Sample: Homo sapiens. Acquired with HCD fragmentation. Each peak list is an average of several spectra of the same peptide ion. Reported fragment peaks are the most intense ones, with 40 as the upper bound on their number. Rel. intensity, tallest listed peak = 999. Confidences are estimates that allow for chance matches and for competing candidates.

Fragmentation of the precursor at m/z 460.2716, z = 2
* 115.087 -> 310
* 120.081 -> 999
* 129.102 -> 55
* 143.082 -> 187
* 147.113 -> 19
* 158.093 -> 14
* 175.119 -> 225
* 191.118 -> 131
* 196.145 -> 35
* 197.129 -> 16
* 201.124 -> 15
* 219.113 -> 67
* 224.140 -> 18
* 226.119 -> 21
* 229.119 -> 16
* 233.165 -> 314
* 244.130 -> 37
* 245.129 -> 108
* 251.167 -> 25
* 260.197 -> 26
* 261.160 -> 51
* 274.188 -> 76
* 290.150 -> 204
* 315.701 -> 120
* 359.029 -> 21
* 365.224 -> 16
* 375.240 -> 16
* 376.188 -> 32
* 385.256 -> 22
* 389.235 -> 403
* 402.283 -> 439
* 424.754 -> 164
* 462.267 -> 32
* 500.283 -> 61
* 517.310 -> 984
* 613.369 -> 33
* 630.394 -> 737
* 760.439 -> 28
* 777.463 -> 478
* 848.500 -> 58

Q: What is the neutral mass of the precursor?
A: With 1.00728 as the proton mass, (m/z − 1.00728) × 2 = 918.529 Da.

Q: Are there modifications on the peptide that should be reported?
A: No reportable modification.

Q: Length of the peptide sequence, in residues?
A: Residues: 8.

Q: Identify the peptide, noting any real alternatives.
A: {"AAFIDKVR": 0.99}

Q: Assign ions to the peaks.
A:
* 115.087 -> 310 a2
* 120.081 -> 999 imm. F
* 129.102 -> 55 none
* 143.082 -> 187 b2
* 147.113 -> 19 none
* 158.093 -> 14 y1-NH3
* 175.119 -> 225 y1
* 191.118 -> 131 internal AF-CO
* 196.145 -> 35 none
* 197.129 -> 16 none
* 201.124 -> 15 internal ID-CO
* 219.113 -> 67 internal AF
* 224.140 -> 18 none
* 226.119 -> 21 none
* 229.119 -> 16 internal ID
* 233.165 -> 314 internal FI-CO
* 244.130 -> 37 internal DK
* 245.129 -> 108 none
* 251.167 -> 25 none
* 260.197 -> 26 none
* 261.160 -> 51 internal FI
* 274.188 -> 76 y2
* 290.150 -> 204 b3
* 315.701 -> 120 y5++
* 359.029 -> 21 none
* 365.224 -> 16 none
* 375.240 -> 16 none
* 376.188 -> 32 internal FID
* 385.256 -> 22 y3-NH3
* 389.235 -> 403 y6++
* 402.283 -> 439 y3
* 424.754 -> 164 y7++
* 462.267 -> 32 none
* 500.283 -> 61 y4-NH3
* 517.310 -> 984 y4
* 613.369 -> 33 y5-NH3
* 630.394 -> 737 y5
* 760.439 -> 28 y6-NH3
* 777.463 -> 478 y6
* 848.500 -> 58 y7

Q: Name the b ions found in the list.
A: b2 and b3.

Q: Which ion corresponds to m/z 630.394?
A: The peak at m/z 630.394 belongs to y5, i.e. the last 5 residues (IDKVR), charge 1+.

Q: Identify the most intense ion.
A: The annotation at m/z 120.081 is imm. F, which stands for the immonium ion of phenylalanine.